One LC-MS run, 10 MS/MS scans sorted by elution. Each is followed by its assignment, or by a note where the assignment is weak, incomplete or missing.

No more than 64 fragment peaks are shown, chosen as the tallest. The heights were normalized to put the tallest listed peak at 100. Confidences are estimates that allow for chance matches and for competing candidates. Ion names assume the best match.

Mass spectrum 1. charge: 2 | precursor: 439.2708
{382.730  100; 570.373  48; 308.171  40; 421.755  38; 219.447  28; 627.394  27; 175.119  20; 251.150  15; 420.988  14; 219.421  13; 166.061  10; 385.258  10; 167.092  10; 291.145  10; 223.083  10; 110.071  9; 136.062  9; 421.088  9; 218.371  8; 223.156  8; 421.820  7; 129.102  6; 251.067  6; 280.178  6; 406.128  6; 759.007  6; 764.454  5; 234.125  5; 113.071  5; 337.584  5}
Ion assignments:
| m/z | ion |
|---|---|
| 175.119 | y1 |
| 385.258 | y3 |
| 570.373 | y5 |
| 764.454 | y6 |
| 382.730 | y6(2+) |
| 308.171 | b2 |
| 280.178 | a2 |
| 110.071 | immonium H |
Sequence: LH[+57.0215]GKPIR (strong, 85%)
Error: -2.6 ppm
Explained intensity: 48%
Neutral mass: 876.527 Da
Order taken from the database: G3-K4, P5-I6

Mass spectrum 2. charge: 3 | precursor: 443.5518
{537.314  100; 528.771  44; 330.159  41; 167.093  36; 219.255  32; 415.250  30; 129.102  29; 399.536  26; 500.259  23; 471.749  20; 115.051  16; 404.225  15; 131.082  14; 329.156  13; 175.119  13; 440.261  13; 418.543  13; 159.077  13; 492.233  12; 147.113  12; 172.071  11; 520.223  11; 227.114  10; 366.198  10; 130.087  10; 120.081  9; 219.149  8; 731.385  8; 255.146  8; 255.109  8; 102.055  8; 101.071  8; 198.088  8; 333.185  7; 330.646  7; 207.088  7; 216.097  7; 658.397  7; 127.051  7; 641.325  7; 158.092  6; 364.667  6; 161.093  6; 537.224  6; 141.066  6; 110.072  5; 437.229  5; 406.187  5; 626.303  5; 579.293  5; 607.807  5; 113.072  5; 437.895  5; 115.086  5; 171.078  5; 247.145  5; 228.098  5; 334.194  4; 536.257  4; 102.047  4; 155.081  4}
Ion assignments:
| m/z | ion |
|---|---|
| 175.119 | y1 |
| 440.261 | y4 |
| 537.314 | y5 |
| 731.385 | y6 |
| 366.198 | y6(2+) |
| 471.749 | y8(2+) |
| 500.259 | y9(2+) |
| 528.771 | y10(2+) |
| 579.293 | y11(2+) |
| 607.807 | y12(2+) |
| 115.051 | b2 |
| 172.071 | b3 |
| 158.092 | y1-NH3 |
| 255.146 | y2-NH3 |
| 255.109 | b4-H2O |
| 198.088 | internal-GGT-H2O |
| 216.097 | internal-GGT |
| 110.072 | immonium H |
Sequence: GGGTGGPNH[+57.0215]PPAPR (strong, 90%)
Error: -3.4 ppm
Explained intensity: 40%
Neutral mass: 1327.634 Da
Order taken from the database: P7-N8, P11-P13

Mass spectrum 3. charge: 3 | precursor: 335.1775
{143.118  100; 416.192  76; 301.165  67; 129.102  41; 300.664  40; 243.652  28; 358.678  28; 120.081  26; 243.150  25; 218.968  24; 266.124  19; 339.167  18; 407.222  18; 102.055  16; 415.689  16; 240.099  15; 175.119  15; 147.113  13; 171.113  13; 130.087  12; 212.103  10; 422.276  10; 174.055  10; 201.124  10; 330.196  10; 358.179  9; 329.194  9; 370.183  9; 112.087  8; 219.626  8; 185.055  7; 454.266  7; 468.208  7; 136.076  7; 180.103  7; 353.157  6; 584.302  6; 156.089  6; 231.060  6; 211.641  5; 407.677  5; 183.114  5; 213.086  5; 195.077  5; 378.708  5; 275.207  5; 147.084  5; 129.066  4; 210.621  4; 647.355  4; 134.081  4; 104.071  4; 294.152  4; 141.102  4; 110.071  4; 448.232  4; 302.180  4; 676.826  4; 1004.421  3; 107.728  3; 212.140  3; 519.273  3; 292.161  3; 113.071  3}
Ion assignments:
| m/z | ion |
|---|---|
| 147.113 | y1 |
| 275.207 | y2 |
| 422.276 | y3 |
| 211.641 | y3(2+) |
| 647.355 | y5 |
| 468.208 | b4 |
| 129.102 | y1-H2O |
| 130.087 | y1-NH3 |
| 240.099 | b2-H2O |
| 339.167 | b3-H2O |
| 102.055 | immonium E |
| 120.081 | immonium F |
Sequence: QEVE[-18.0106]NFKK (very weak, 25%); alternatively QE[-18.0106]VENFKK (very weak, 10%)
Neutral mass: 1002.511 Da

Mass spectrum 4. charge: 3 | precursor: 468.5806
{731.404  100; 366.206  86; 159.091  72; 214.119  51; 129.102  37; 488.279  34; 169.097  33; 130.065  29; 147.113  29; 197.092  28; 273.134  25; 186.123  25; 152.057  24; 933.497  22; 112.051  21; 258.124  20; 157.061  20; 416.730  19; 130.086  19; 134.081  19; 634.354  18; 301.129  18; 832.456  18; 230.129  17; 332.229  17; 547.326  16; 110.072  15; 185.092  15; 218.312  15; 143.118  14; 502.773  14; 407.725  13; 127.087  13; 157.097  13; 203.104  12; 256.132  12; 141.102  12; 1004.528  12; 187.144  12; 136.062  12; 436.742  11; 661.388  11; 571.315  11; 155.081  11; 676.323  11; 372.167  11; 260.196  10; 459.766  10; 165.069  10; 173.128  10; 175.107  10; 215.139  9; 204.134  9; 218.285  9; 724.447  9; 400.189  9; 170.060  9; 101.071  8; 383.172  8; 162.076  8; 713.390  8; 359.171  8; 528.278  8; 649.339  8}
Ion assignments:
| m/z | ion |
|---|---|
| 147.113 | y1 |
| 332.229 | y2 |
| 547.326 | y4 |
| 634.354 | y5 |
| 731.404 | y6 |
| 366.206 | y6(2+) |
| 832.456 | y7 |
| 416.730 | y7(2+) |
| 933.497 | y8 |
| 1004.528 | y9 |
| 502.773 | y9(2+) |
| 214.119 | b2 |
| 129.102 | y1-H2O |
| 130.086 | y1-NH3 |
| 713.390 | y6-H2O |
| 407.725 | y7-H2O(2+) |
| 197.092 | b2-NH3 |
| 383.172 | b3-NH3 |
| 186.123 | a2 |
| 157.097 | internal-PS-CO |
| 175.107 | internal-TT-CO |
| 185.092 | internal-PS |
| 203.104 | internal-TT |
| 230.129 | internal-WA-CO |
| 258.124 | internal-WA |
| 273.134 | internal-NW-CO |
| 301.129 | internal-NW |
| 359.171 | internal-WAT |
| 372.167 | internal-NWA |
| 101.071 | immonium Q |
| 159.091 | immonium W |
Sequence: VNWATTPSSQK[+57.0215]K (moderate, 75%)
Neutral mass: 1402.720 Da

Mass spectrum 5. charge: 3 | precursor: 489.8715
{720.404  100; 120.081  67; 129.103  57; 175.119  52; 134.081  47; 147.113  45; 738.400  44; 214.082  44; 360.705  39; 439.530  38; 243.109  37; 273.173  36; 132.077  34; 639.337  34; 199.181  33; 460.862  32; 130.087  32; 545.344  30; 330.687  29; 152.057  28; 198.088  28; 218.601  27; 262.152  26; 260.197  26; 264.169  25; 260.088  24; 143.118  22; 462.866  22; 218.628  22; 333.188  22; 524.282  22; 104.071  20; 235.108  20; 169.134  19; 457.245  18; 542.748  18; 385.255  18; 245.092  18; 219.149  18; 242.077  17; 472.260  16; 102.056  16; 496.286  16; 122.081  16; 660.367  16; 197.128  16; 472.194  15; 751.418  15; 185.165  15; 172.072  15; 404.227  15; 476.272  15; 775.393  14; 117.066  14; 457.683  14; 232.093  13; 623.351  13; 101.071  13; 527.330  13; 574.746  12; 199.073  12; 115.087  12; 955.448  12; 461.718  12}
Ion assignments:
| m/z | ion |
|---|---|
| 147.113 | y1 |
| 260.197 | y2 |
| 545.344 | y4 |
| 273.173 | y4(2+) |
| 660.367 | y5 |
| 330.687 | y5(2+) |
| 775.393 | y6 |
| 461.718 | y7(2+) |
| 245.092 | b2 |
| 129.103 | y1-H2O |
| 130.087 | y1-NH3 |
| 527.330 | y4-H2O |
| 264.169 | y4-H2O(2+) |
| 574.746 | y9-H2O(2+) |
| 102.056 | immonium E |
| 120.081 | immonium F |
Sequence: N[-17.0265]FGEDM[+15.9949]DDERLK (moderate, 70%)
Neutral mass: 1466.593 Da

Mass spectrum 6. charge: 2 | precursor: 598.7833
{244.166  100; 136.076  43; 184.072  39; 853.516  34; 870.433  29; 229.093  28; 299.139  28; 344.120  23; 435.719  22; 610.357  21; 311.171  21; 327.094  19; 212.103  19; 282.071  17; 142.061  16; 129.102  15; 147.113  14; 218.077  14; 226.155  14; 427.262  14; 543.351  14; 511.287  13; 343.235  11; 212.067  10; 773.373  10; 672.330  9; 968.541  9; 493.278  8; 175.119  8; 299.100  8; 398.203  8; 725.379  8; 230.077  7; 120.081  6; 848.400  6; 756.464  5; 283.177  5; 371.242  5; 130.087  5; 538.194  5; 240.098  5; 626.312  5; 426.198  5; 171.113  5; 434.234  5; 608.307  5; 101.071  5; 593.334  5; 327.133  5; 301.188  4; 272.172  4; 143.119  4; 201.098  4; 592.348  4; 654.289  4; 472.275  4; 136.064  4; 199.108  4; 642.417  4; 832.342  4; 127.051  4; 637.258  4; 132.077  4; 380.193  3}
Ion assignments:
| m/z | ion |
|---|---|
| 175.119 | y1 |
| 272.172 | y2 |
| 371.242 | y3 |
| 672.330 | y5 |
| 773.373 | y6 |
| 870.433 | y7 |
| 435.719 | y7(2+) |
| 327.133 | b2 |
| 299.139 | a2 |
| 136.076 | immonium Y |
Sequence: YYPTE[+57.0215]DVPR (weak, 40%); alternatively YYPTED[+57.0215]VPR (very weak, 30%)
Neutral mass: 1195.552 Da

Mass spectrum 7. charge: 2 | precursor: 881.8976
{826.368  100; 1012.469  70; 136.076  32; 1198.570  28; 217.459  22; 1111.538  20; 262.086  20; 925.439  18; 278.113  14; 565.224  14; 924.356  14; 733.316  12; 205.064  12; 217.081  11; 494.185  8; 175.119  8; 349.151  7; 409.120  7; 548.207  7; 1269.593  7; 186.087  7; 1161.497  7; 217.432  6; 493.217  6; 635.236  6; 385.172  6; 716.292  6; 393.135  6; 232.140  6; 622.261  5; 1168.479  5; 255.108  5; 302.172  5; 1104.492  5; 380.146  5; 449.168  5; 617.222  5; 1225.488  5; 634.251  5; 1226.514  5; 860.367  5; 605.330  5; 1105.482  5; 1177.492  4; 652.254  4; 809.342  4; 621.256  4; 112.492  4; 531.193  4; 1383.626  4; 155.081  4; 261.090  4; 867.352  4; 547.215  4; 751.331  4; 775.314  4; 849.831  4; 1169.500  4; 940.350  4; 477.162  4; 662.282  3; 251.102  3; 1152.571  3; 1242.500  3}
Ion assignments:
| m/z | ion |
|---|---|
| 175.119 | y1 |
| 826.368 | y8 |
| 925.439 | y9 |
| 1012.469 | y10 |
| 1111.538 | y11 |
| 1198.570 | y12 |
| 1269.593 | y13 |
| 217.081 | b2 |
| 380.146 | b3 |
| 494.185 | b4 |
| 565.224 | b5 |
| 652.254 | b6 |
| 751.331 | b7 |
| 809.342 | y8-NH3 |
| 477.162 | b4-NH3 |
| 547.215 | b5-H2O |
| 634.251 | b6-H2O |
| 635.236 | b6-NH3 |
| 733.316 | b7-H2O |
| 155.081 | internal-GP |
| 186.087 | internal-NA |
| 278.113 | internal-YN |
| 349.151 | internal-YNA |
| 136.076 | immonium Y |
Sequence: TDYNASVSVPD[-18.0106]SSGPER (weak, 45%); alternatively TDYNASVSVPDSSGPE[-18.0106]R (very weak, 15%); alternatively TDYNASVSVPDS[-18.0106]SGPER (very weak, 10%); alternatively TDYNASVSVPDSS[-18.0106]GPER (very weak, 10%)
Neutral mass: 1761.781 Da

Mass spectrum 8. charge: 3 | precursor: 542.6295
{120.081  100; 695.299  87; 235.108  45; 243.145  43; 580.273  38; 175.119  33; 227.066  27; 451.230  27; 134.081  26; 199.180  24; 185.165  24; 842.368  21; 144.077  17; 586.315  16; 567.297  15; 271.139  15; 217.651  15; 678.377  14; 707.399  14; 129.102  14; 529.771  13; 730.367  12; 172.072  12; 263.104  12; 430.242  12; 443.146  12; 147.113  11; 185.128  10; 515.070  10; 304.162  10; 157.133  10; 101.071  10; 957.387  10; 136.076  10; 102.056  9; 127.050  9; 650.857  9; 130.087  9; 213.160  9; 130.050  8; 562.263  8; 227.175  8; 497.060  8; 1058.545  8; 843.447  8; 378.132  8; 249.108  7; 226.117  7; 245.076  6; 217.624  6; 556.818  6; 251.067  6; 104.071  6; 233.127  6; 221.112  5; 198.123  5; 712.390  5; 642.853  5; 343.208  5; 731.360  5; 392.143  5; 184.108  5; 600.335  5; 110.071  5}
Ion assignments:
| m/z | ion |
|---|---|
| 175.119 | y1 |
| 343.208 | y3 |
| 430.242 | y4 |
| 567.297 | y5 |
| 730.367 | y6 |
| 843.447 | y7 |
| 1058.545 | y9 |
| 529.771 | y9(2+) |
| 586.315 | y10(2+) |
| 642.853 | y11(2+) |
| 678.377 | y12(2+) |
| 172.072 | b1 |
| 271.139 | b2 |
| 144.077 | a1 |
| 243.145 | a2 |
| 101.071 | immonium Q |
| 110.071 | immonium H |
| 136.076 | immonium Y |
Sequence: [+57.0215]-NVALLSQLYHSPAR (strong, 85%)
Error: -1.1 ppm
Explained intensity: 26%
Neutral mass: 1624.867 Da
Order taken from the database: S6-Q7, P12-A13

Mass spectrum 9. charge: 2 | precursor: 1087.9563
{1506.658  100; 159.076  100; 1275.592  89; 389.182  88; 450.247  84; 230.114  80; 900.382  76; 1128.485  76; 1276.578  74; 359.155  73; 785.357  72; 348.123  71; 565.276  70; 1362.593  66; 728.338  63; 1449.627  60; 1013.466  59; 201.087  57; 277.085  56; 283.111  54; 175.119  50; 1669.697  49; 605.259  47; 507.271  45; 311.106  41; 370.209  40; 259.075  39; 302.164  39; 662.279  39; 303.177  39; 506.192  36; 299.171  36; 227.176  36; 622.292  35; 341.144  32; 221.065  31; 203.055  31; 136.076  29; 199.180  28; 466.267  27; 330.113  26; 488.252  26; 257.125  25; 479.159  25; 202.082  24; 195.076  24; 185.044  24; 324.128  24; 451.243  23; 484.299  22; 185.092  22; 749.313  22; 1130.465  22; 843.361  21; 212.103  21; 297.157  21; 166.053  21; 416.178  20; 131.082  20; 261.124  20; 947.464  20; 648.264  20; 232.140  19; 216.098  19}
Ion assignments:
| m/z | ion |
|---|---|
| 175.119 | y1 |
| 303.177 | y2 |
| 450.247 | y3 |
| 622.292 | y4 |
| 785.357 | y5 |
| 900.382 | y6 |
| 1013.466 | y7 |
| 1128.485 | y8 |
| 1362.593 | y10 |
| 1449.627 | y11 |
| 1506.658 | y12 |
| 1669.697 | y13 |
| 159.076 | b2 |
| 230.114 | b3 |
| 359.155 | b4 |
| 506.192 | b5 |
| 605.259 | y4-NH3 |
| 212.103 | b3-H2O |
| 341.144 | b4-H2O |
| 662.279 | b7-CH4SO |
| 749.313 | b8-CH4SO |
| 131.082 | a2 |
| 201.087 | internal-AE |
| 259.075 | internal-EM[+15.9949]-H2O |
| 277.085 | internal-EM[+15.9949] |
| 283.111 | internal-M[+15.9949]Y-CO |
| 311.106 | internal-M[+15.9949]Y |
| 330.113 | internal-AEM[+15.9949]-H2O |
| 348.123 | internal-AEM[+15.9949] |
| 136.076 | immonium Y |
Sequence: SAAEM[+15.9949]YGSSFDLDYD[+57.0215]FQR (weak, 45%); alternatively SAAEM[+15.9949]YGSSFDLD[+57.0215]YDFQR (very weak, 30%)
Neutral mass: 2173.898 Da

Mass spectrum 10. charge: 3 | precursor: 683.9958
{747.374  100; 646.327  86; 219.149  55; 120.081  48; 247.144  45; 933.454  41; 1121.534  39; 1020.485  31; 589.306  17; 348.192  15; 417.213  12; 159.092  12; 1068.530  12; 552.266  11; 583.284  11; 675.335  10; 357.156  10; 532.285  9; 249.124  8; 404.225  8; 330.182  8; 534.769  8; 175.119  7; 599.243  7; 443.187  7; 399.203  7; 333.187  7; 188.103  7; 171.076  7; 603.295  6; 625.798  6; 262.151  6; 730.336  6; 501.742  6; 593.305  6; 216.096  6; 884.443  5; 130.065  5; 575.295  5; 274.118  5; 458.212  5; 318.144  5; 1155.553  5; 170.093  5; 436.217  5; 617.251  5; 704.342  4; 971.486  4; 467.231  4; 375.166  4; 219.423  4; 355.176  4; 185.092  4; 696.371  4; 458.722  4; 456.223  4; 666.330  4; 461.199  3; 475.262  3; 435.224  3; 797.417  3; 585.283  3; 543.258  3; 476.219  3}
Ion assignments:
| m/z | ion |
|---|---|
| 175.119 | y1 |
| 262.151 | y2 |
| 436.217 | y4 |
| 583.284 | y5 |
| 696.371 | y6 |
| 797.417 | y7 |
| 884.443 | y8 |
| 971.486 | y9 |
| 1068.530 | y10 |
| 534.769 | y10(2+) |
| 1155.553 | y11 |
| 216.096 | b2 |
| 461.199 | b5 |
| 443.187 | b5-H2O |
| 617.251 | b7-H2O |
| 730.336 | b8-H2O |
| 188.103 | a2 |
| 120.081 | immonium F |
Sequence: [+57.0215]-SASSASSLFSPSSTLFSSSR (moderate, 70%)
Neutral mass: 2048.966 Da

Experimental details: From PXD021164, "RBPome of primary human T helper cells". The origin of the sample is Homo sapiens. Peptides were generated by digestion with trypsin. Setup: Q Exactive HF, HCD.